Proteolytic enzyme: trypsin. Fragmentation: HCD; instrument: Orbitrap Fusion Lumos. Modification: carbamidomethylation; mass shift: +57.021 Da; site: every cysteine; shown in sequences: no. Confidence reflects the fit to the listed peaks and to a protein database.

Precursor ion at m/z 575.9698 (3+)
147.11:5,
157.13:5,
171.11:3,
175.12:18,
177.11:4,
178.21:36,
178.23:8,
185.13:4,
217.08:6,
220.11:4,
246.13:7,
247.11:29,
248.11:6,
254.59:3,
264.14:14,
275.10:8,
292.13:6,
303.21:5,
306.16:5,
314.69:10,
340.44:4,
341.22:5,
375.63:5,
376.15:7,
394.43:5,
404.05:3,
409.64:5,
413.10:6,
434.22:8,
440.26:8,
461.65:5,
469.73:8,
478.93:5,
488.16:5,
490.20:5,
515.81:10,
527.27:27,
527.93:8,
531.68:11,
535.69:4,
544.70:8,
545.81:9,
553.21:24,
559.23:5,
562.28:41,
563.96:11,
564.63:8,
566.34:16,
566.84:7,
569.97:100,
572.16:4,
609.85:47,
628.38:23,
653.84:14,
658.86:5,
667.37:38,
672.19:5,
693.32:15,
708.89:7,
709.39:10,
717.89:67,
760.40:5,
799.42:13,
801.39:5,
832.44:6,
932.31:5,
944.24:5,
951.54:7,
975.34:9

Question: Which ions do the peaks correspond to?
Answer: 147.11 = y1 | 217.08 = int(TD) | 264.14 = a2 | 275.10 = b2-NH3 | 292.13 = b2 | 303.21 = y2 | 314.69 = y5^2 | 376.15 = b3-NH3 | 478.93 = y12^3 | 490.20 = b4-H2O | 515.81 = y8^2 | 566.34 = y9^2 | 569.97 = p-H2O^3 | 609.85 = y10^2 | 628.38 = y5 | 658.86 = y11-NH3^2 | 667.37 = y11^2 | 708.89 = y12-H2O^2 | 717.89 = y12^2 | 799.42 = y13^2

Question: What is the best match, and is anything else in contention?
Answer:
1. QYTDSTFRVPVERK 99%